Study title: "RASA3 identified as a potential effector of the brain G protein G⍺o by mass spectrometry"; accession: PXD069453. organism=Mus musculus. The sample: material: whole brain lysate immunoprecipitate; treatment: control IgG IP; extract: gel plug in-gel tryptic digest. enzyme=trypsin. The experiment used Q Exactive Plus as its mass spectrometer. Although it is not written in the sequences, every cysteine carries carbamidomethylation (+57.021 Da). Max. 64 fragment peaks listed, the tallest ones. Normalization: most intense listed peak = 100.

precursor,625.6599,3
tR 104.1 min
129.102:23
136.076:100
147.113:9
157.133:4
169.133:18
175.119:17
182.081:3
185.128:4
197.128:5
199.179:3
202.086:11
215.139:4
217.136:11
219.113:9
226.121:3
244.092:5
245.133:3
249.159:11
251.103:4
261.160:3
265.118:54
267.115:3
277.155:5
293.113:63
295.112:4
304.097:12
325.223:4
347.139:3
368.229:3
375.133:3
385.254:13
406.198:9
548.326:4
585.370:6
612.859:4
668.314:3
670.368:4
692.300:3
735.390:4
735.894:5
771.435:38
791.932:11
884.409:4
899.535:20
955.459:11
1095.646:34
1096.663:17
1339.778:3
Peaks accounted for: 136.08 is immonium Y, 169.13 is int. PV-CO, 175.12 is y1, 197.13 is int. PV, 217.14 is int. IM-CO, 244.09 is int. DGA, 245.13 is int. IM, 265.12 is a2, 293.11 is b2, 304.10 is int. MDG, 325.22 is int. PVK, 368.23 is y3-NH3, 375.13 is int. MDGA, 385.25 is y3, 406.20 is b3, 548.33 is y10++, 585.37 is y5, 735.39 is y14++, 735.89 is y14++ M+1, 771.44 is y7, 791.93 is y15++, 899.54 is y8, 1095.65 is y10
Suggested sequence: YEIMDGAPVKGESIPIR
How sure: 0.99
Other contenders: n/a
Chemical formula: C83H135N21O26S; Monoisotopic mass: 1873.9608 Da; Share of listed intensity explained: 74%; Cleavages seen: 8 of 16; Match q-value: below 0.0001; Protein match: Vacuolar protein sorting-associated protein 26A (Vps26a, P40336); Species: Mus musculus